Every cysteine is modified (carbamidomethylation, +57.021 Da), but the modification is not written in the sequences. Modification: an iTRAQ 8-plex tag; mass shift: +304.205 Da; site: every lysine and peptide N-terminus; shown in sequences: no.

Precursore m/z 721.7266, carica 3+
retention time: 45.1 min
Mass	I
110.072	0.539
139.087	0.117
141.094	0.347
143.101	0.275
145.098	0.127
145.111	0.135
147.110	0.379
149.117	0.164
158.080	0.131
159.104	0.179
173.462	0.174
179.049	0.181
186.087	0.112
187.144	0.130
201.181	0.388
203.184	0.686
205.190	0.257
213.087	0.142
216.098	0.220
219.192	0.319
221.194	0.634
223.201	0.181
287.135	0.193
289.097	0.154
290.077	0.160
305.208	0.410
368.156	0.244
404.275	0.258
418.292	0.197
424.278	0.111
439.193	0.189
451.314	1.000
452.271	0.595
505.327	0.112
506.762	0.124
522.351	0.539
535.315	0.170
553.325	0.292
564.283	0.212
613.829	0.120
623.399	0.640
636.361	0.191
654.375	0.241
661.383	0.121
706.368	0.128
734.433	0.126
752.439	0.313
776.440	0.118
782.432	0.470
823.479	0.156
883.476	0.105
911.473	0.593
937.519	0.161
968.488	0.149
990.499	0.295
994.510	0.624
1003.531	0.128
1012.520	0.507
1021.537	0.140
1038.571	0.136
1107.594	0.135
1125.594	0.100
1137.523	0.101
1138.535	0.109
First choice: FTTQETITNAETAK
Confidence: confident
Mods: only the fixed ones | Formula: C80[13C]14H155N23[15N]2O32 | Theoretical neutral mass: 2162.1680 Da | Explained intensity: 44% | Backbone bonds with an ion: 12 of 13 | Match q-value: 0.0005 | Neutral mass: 2162.158 Da
What each peak is: 451.314: y1 +K | 522.351: y2 +A | 623.399: y3 +T | 752.439: y4 +E | 823.479: y5 +A | 937.519: y6 +N | 1038.571: y7 +T | 553.325: b2 +FT | 654.375: b3 +T | 782.432: b4 +Q | 911.473: b5 +E | 1012.520: b6 +T | 1125.594: b7 +I | 505.327: y2-NH3 | 734.433: y4-H2O | 1021.537: y7-NH3 | 535.315: b2-H2O | 636.361: b3-H2O | 994.510: b6-H2O | 1107.594: b7-H2O | 424.278: a1 | 883.476: a5 | 186.087: int NA | 216.098: int TN | 287.135: int TNA

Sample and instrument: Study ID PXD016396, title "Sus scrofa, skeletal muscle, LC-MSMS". Organism: Sus scrofa domesticus. Weaned piglets were fed a control diet (1.31% lysine), a lysine-deficient diet (0.83%), or a lysine-deficient diet followed by rescue with the control level, to test whether satellite cells and the mTORC1 pathway mediate lysine-driven muscle growth. Longissimus dorsi muscle from day 28 was analysed by 8-plex iTRAQ proteomics, with the three diet groups multiplexed in each run. Sample details: run type: fraction series; strain: Duroc x Landrace x Large White crossbred; material: longissimus dorsi skeletal muscle; multiplexed diets: control (1.31% lysine), lysine deficiency (0.83% lysine), lysine rescue, pooled reference; fraction: 10. The protease used was trypsin. Precursors were fragmented using HCD; instrument: Orbitrap Fusion.